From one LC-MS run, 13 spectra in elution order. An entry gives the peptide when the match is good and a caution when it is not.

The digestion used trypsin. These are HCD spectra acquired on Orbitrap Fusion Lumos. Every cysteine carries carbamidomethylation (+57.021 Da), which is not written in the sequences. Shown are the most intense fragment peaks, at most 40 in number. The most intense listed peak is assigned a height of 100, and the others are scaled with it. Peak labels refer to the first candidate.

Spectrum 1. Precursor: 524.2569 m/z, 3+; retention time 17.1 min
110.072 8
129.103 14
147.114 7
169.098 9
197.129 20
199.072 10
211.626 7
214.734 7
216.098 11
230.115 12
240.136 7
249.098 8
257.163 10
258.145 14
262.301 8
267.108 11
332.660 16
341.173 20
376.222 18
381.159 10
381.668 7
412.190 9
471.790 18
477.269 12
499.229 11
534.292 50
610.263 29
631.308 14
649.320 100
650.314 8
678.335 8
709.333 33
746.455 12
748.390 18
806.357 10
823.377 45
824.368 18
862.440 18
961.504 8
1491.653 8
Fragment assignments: y1 +K 147.11 | y3 +TQ 376.22 | y4 +T 477.27 | y5 +G 534.29 | y6 +N(deam) 649.32 | y7 +V 748.39 | y8 +N 862.44 | y9 +V 961.50 | y12++ +EHQ 678.34 | b2 +TN 216.10 | b5 +EHQ 610.26 | b6 +V 709.33 | b7 +N 823.38 | b7++ 412.19 | y1-H2O 129.10 | y2-H2O 257.16 | y2-NH3 258.15 | y6-H2O 631.31 | b2-NH3 199.07 | b7-NH3 806.36 | TQ internal 230.12 | EH-H2O internal 249.10 | EH internal 267.11 | imm. H 110.07
First choice: TNEHQVNVN(deam)GTTQK
Estimated confidence: confident
Also possible: nothing close
Modified residues: deamidation on N9; Elemental formula: C63H103N21O26; Bonds covered: 9 of 13

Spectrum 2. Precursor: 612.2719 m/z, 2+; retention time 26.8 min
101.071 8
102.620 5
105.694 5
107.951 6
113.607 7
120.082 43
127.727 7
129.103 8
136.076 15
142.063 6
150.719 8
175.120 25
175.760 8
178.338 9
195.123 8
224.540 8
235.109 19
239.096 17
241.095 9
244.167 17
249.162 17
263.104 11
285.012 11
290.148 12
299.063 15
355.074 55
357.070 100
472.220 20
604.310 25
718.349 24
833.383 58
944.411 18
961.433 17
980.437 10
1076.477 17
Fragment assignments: y1 +R 175.12 | y2 +D 290.15 | y5 +SNI 604.31 | y6 +N 718.35 | y7 +N(deam) 833.38 | y8 +Q 961.43 | y9 +D 1076.48 | b2 +FD 263.10 | y8-NH3 944.41 | y8-H2O++ 472.22 | a2 235.11 | imm. Q 101.07 | imm. F 120.08
First choice: FDQN(deam)NSNIDR
Estimated confidence: probable
Also possible: nothing close
Modified residues: deamidation on N4; Elemental formula: C49H74N16O21; Bonds covered: 7 of 9

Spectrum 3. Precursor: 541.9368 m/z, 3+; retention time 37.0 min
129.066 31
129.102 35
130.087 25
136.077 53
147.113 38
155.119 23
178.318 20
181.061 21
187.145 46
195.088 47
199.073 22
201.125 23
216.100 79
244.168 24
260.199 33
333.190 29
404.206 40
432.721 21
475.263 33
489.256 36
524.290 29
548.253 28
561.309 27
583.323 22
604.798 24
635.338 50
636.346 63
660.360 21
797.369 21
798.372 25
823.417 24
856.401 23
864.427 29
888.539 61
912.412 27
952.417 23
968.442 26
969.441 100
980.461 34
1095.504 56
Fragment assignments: y1 +K 147.11 | y2 +P 244.17 | y8 980.46 | y9 +D 1095.50 | y9++ 548.25 | y10++ +I 604.80 | b2 +SQ 216.10 | y1-H2O 129.10 | y1-NH3 130.09 | b2-NH3 199.07 | imm. Y 136.08
First choice: SQVTIDYSDQKN(deam)PK
Estimated confidence: possible
Also possible: SQVTIDYSDQ(deam)KNPK, possible
Too few site-determining ions to place the modification firmly.

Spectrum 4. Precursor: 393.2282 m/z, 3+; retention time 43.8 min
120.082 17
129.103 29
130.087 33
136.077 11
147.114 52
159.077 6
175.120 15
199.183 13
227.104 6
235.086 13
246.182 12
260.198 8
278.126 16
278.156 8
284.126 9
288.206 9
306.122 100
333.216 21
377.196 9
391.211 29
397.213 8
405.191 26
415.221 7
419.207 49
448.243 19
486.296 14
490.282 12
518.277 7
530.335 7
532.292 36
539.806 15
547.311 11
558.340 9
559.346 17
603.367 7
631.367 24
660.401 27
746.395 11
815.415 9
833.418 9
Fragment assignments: y1 +K 147.11 | y2 +V 246.18 | y3 +S 333.22 | y4 +D 448.24 | y5 +V 547.31 | y6 +L 660.40 | y10++ 539.81 | b4 405.19 | b5 +I 518.28 | b6 +L 631.37 | y1-H2O 129.10 | y1-NH3 130.09 | a4 377.20 | a5 490.28 | a6 603.37 | AD(-h2o)H internal 306.12 | LVDS internal 415.22 | AD(-h2o)HI internal 419.21
First choice: VAD(-h2o)HILVDSVK
Estimated confidence: probable
Also possible: nothing close
Modified residues: dehydration on D3; Elemental formula: C53H88N14O16; Bonds covered: 8 of 10

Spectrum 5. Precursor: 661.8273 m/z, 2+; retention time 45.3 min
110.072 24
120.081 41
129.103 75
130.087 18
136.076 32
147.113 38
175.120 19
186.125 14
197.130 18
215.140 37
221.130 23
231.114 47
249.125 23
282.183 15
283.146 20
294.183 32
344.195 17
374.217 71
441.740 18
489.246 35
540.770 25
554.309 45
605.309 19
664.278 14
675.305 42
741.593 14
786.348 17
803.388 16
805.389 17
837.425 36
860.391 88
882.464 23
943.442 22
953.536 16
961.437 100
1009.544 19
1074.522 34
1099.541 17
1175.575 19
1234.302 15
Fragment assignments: y1 +R 175.12 | y3 +AQ 374.22 | y4 +N(deam) 489.25 | y6 +GE 675.31 | y8 +GQ 860.39 | y9 +T 961.44 | y10 +L 1074.52 | y11 +T 1175.58 | b2 +FT 249.13 | y7-NH3 786.35 | b2-H2O 231.11 | b3-H2O 344.20 | a2 221.13 | TL-H2O internal 197.13 | TL internal 215.14 | imm. F 120.08
First choice: FTLTGQGEN(deam)AQR
Estimated confidence: probable
Also possible: FTLTGQGENAQ(deam)R, unlikely
Too few site-determining ions to place the modification firmly.
Modified residues: deamidation on N9; Elemental formula: C55H87N17O21; Bonds covered: 8 of 11

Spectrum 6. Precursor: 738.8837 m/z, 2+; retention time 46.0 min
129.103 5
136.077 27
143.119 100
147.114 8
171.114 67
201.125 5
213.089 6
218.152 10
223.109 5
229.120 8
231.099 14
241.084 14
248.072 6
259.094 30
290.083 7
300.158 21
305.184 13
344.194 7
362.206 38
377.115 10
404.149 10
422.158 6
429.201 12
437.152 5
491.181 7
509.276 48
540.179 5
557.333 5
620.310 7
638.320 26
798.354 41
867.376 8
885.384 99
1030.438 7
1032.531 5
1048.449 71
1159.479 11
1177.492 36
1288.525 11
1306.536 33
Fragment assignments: none
First choice: unknown

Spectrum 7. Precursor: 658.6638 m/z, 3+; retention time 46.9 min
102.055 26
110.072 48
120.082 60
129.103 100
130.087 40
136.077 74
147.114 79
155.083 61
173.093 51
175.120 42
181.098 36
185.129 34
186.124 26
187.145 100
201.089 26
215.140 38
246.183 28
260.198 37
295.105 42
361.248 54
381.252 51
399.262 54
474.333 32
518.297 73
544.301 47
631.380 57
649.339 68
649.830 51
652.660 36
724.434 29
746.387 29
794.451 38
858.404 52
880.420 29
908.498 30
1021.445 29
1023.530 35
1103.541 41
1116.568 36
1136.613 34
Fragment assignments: y1 +K 147.11 | y2 +V 246.18 | y5 +NSA 518.30 | y6 +I 631.38 | y7 +Y 794.45 | y8 +N 908.50 | y9 +D 1023.53 | y10 +L 1136.61 | b2 +EA 201.09 | y1-H2O 129.10 | y1-NH3 130.09 | a1 102.06 | a2 173.09 | precursor-H2O+++ 652.66 | imm. H 110.07 | imm. Y 136.08
First choice: EAEN(deam)QHKLDNYINSAVK
Estimated confidence: likely
Also possible: EAENQ(deam)HKLDNYINSAVK, unlikely; EAENQHKLDNYINSAVK isolated at M+1, unlikely
A deamidated peptide is hard to tell from a heavier isotope of the unmodified one.

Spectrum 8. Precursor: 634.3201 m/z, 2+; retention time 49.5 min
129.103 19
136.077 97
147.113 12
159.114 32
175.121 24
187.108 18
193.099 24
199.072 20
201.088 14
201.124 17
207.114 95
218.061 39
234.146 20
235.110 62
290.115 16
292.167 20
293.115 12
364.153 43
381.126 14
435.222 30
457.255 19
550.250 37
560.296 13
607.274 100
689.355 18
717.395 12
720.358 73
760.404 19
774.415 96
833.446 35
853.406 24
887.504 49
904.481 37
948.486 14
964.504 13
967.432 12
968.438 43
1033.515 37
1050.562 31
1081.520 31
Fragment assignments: y1 +K 147.11 | y2 +S 234.15 | y4 +SN 435.22 | y5 +N(deam) 550.25 | y6 +G 607.27 | y7 +L 720.36 | y8 +L 833.45 | y9 +A 904.48 | y10 +E 1033.52 | b2 +AY 235.11 | b3 +E 364.15 | y1-H2O 129.10 | a2 207.11 | EA internal 201.09 | YE internal 293.12 | imm. Y 136.08
First choice: AYEALLGN(deam)SNSK
Estimated confidence: probable
Also possible: nothing close
Modified residues: deamidation on N8; Elemental formula: C54H86N14O21; Bonds covered: 9 of 11

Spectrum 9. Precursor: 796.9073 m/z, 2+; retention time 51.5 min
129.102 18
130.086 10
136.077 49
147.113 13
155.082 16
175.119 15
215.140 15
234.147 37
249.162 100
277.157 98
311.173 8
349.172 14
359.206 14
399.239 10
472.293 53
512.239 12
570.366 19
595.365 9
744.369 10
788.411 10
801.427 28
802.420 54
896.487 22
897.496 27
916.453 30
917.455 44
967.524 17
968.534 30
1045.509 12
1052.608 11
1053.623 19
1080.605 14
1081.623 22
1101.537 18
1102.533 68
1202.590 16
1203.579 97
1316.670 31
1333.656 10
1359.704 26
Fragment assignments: y1 +R 175.12 | y4 +PSL 472.29 | y7 +SNQ(deam) 802.42 | y8 +D 917.46 | y9 +Q 1045.51 | y10 +G 1102.53 | y11 +T 1203.58 | y12 +I 1316.67 | b2 +IY 277.16 | a2 249.16 | precursor-NH3++ 788.41 | imm. Y 136.08
First choice: IYITGQDSNQ(deam)PSLR
Estimated confidence: likely
Also possible: IYITGQDSN(deam)QPSLR, unlikely
Too few site-determining ions to place the modification firmly.

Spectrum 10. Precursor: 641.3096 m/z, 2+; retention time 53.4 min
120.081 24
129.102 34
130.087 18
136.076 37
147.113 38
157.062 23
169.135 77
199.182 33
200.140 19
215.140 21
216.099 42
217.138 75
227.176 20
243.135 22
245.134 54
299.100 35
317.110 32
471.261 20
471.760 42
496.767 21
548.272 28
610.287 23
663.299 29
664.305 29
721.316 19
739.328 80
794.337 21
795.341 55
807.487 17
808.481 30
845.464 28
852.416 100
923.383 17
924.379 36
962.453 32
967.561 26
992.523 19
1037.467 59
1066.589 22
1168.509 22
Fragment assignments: y1 +K 147.11 | y5 610.29 | y6 +E 739.33 | y7 +L 852.42 | b3 +N(deam)SN 317.11 | y1-H2O 129.10 | y1-NH3 130.09 | y6-H2O 721.32 | b3-H2O 299.10 | imm. Y 136.08
First choice: N(deam)SNLLENDAYK
Estimated confidence: likely
Also possible: NSN(deam)LLENDAYK, unlikely
Too few site-determining ions to place the modification firmly.

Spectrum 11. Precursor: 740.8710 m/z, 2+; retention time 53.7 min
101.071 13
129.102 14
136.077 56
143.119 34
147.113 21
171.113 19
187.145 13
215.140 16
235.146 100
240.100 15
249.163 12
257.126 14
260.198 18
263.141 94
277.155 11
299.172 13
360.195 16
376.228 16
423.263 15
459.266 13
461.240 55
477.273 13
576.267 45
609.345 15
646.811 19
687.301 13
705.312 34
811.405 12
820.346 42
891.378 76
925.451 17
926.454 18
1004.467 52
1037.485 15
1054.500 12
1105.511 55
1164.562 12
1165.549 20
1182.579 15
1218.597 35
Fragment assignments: y1 +K 147.11 | y4 +GQE 461.24 | y5 +N(deam) 576.27 | y6 +E 705.31 | y7 +D 820.35 | y8 +A 891.38 | y9 +L 1004.47 | y10 +T 1105.51 | y11 +L 1218.60 | b2 +VY 263.14 | b3 +L 376.23 | b4 +T 477.27 | y1-H2O 129.10 | y6-H2O 687.30 | b4-H2O 459.27 | a2 235.15 | LT-CO internal 187.15 | LT internal 215.14 | YL-CO internal 249.16 | YL internal 277.16 | imm. Q 101.07 | imm. Y 136.08
First choice: VYLTLADEN(deam)GQEK
Estimated confidence: confident
Also possible: nothing close
Modified residues: deamidation on N9; Elemental formula: C64H101N15O25; Bonds covered: 9 of 12

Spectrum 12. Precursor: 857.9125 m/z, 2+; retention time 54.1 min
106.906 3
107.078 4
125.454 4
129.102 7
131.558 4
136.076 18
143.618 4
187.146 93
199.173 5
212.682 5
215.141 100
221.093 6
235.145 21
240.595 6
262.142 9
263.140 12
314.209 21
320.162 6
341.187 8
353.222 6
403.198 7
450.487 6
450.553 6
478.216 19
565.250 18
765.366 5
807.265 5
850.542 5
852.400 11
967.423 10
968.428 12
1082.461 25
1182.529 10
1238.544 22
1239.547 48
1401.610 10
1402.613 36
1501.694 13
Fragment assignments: y2 +DK 262.14 | y4 +SE 478.22 | y5 +S 565.25 | y7 +SL 765.37 | y8 +S 852.40 | y9 +D 967.42 | y10 +N(deam) 1082.46 | y12 +GV 1238.54 | y13 +Y 1401.61 | b2 +TI 215.14 | b3 +V 314.21 | y1-H2O 129.10 | a2 187.15 | YG internal 221.09 | VY-CO internal 235.15 | VY internal 263.14 | VYG internal 320.16 | imm. Y 136.08 | y9 isotope 968.43
First choice: TIVYGVN(deam)DSSLSSEDK
Estimated confidence: confident
Also possible: nothing close
Modified residues: deamidation on N7; Elemental formula: C72H115N17O31; Bonds covered: 10 of 15

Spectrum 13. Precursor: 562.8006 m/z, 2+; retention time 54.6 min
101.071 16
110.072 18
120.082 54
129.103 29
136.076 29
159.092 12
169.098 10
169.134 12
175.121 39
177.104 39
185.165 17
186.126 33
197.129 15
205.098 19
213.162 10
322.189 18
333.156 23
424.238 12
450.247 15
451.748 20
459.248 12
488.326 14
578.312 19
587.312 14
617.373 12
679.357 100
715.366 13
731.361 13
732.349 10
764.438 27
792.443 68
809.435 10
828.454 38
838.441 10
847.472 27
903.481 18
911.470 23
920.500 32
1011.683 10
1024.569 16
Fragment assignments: y1 +R 175.12 | y2 +F 322.19 | y3 +Q 450.25 | y4 +Q 578.31 | y5 +T 679.36 | y6 +I 792.44 | y7 +Q 920.50 | b2 +GF 205.10 | b3 +Q 333.16 | y7-NH3 903.48 | y7-H2O++ 451.75 | a2 177.10 | imm. Q 101.07 | imm. F 120.08
First choice: GFQITQQFR
Estimated confidence: confident
Also possible: nothing close
Modified residues: none; Elemental formula: C51H77N15O14; Bonds covered: 7 of 8